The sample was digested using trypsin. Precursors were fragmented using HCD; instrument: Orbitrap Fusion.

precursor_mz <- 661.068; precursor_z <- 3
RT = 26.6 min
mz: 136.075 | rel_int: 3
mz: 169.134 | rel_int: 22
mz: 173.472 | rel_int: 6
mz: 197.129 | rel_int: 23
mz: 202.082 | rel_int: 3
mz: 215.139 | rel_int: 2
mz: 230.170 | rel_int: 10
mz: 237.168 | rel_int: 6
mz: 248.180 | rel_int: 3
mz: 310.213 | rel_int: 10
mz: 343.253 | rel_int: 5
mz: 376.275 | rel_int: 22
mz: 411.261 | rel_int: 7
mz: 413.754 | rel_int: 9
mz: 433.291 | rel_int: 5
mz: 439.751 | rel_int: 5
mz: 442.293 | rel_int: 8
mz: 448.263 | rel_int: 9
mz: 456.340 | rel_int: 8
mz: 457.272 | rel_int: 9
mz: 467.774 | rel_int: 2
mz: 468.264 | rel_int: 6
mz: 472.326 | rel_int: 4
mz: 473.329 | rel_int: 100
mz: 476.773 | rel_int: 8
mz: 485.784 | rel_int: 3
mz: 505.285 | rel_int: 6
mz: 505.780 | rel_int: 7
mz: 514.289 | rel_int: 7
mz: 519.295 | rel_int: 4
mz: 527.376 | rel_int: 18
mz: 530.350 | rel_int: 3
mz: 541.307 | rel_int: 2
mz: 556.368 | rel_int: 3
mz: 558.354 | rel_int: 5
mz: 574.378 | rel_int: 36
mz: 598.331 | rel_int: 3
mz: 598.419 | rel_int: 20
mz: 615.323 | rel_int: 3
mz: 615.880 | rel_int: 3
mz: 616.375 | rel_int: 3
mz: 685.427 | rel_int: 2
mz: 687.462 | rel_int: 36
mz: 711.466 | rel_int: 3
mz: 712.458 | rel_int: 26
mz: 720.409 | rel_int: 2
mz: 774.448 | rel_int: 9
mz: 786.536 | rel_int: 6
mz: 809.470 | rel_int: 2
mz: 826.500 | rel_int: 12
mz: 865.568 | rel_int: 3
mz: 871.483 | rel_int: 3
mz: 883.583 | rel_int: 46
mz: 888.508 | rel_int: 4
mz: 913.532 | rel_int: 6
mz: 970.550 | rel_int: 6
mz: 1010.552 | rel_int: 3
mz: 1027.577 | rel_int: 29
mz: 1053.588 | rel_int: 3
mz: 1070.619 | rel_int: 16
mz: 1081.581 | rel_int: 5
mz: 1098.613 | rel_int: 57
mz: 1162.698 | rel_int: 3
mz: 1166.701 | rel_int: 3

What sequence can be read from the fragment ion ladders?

A precursor at m/z 661.068 with charge 3+ means a neutral mass of 1980.182 Da.

y ions read from the C-terminal end; the starting point is water plus a proton (19.018):
y1 376.275: +357.257 = K(+229.16)
y2 473.329: +97.054 = P
y3 574.378: +101.049 = T
y4 687.462: +113.084 = L/I
y5 786.536: +99.074 = V
y6 883.583: +97.047 = P
From the last y ion up to MH+: 1097.61 = residues left unassigned

b series | from N-terminus | start H+ (1.007):
b1 343.253: +342.246 = L/I with the terminal +229.16
b2 456.340: +113.087 = L/I
b3 527.376: +71.036 = A
b4 598.419: +71.043 = A
b5 712.458: +114.039 = N
b6 826.500: +114.042 = N
b7 913.532: +87.032 = S
b8 970.550: +57.018 = G
b9 1027.577: +57.027 = G
b10 1098.613: +71.036 = A

The peptide comes out as [TMT6plex]-LLAANNSGGAPVLTPK[TMT6plex], calculated mass 1980.177 Da. The masses do not tell L from I, so that choice is not read from the ladders.

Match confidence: 99%
Explained peaks:
internal PV-28 169.13
internal PV 197.13
internal NS 202.08
internal LT 215.14
cleaved tag 230.17
y2^2 237.17
internal PVL 310.21
b1 343.25
y1 376.28
internal PVLT 411.26
y6-18^2 433.29
y6^2 442.29
b2 456.34
y2 473.33
b3 527.38
y3-18 556.37
y3 574.38
b4 598.42
y4 687.46
b5 712.46
y5 786.54
b6-17 809.47
b6 826.50
y6-18 865.57
y6 883.58
b7 913.53
b8 970.55
b9-17 1010.55
b9 1027.58
a10 1070.62
b10-17 1081.58
b10 1098.61